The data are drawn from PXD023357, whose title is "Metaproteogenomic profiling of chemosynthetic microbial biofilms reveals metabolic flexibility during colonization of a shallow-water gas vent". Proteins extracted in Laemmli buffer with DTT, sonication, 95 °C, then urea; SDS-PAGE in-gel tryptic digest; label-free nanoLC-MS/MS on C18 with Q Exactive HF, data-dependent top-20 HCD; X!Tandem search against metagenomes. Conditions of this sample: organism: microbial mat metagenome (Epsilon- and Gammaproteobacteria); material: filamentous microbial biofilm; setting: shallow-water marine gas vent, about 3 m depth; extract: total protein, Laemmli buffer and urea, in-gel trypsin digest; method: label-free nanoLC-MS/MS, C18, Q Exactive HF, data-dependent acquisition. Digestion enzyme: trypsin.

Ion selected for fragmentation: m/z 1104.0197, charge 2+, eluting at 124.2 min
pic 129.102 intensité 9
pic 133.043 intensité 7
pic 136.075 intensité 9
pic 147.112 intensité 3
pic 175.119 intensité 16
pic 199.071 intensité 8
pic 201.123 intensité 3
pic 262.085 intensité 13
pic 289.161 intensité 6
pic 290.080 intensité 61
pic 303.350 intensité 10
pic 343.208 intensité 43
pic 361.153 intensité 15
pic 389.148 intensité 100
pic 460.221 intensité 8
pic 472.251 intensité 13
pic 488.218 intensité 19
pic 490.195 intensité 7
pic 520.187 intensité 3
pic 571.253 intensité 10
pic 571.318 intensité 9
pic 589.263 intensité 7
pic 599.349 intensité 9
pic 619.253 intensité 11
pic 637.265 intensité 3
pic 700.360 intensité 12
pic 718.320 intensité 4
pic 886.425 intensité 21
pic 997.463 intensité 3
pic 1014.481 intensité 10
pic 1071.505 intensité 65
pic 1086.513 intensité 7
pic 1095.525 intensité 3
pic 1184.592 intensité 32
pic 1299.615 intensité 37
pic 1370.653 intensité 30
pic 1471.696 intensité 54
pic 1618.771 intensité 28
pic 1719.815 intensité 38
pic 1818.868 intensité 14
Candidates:
1. C(+57.02)EVVTFTADLGQGEEVEPAR (80%)
2. C(+57.02)EVVTFTADIGQGEEVEPAR (15%)
Leucine and isoleucine cannot be told apart here.
Marked peaks (best match): {"y1": 175.119, "y3": 343.208, "y4": 472.251, "y5": 571.318, "y6": 700.360, "y8": 886.425, "y9": 1014.481, "y10": 1071.505, "y11": 1184.592, "y12": 1299.615, "y13": 1370.653, "y14": 1471.696, "y15": 1618.771, "y16": 1719.815, "y17": 1818.868, "b2": 290.080, "b3": 389.148, "b4": 488.218, "b5": 589.263, "y9-NH3": 997.463, "b5-H2O": 571.253, "b6-H2O": 718.320, "a1": 133.043, "a2": 262.085, "a3": 361.153, "a4": 460.221, "internal VT": 201.123}